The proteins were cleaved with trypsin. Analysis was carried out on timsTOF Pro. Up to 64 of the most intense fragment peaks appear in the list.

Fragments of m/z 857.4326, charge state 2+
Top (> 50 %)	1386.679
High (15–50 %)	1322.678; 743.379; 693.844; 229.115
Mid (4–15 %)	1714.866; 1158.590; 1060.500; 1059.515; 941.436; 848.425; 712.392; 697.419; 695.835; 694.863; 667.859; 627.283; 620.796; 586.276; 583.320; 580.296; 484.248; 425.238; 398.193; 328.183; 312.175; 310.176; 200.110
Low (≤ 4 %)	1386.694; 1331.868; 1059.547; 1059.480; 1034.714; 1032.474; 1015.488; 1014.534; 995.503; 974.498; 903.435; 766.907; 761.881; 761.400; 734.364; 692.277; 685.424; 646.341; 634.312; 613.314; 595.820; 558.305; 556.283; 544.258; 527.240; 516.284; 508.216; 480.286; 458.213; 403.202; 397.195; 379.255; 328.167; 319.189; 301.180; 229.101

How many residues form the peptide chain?
It contains 15 residues.

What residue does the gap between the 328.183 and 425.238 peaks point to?
A difference of 97.055 is observed; it matches proline (P), residue mass 97.053.

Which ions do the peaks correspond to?
484.25 y(4), 583.32 y(5) +V, 1059.52 y(9), 1158.59 y(10) +V, 1386.68 y(12) +PM, 693.84 y(12)^2, 743.38 y(13)^2 +V, 229.12 b(2) +EV, 328.18 b(3) +V, 425.24 b(4) +P, 556.28 b(5) +M, 1322.68 y(12)-64, 734.36 y(13)-18^2, 310.18 b(3)-18, 848.43 precursor-18^2, 229.10 internal PM, 328.17 internal VPM

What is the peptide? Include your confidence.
{"EVVPMVSEM[+15.9949]IVEHAK": 0.99}

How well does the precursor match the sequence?
Calculation gives m/z 857.4311, hence an error of +1.7 ppm.

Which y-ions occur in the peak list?
y4, y5, y9, y10, y12 and y13.

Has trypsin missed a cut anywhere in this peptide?
It has none.

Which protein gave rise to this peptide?
3-oxoacyl-(Acyl-carrier-protein) synthase III (CCNA_01509, A0A0H3C9K7), residues 267 to 281.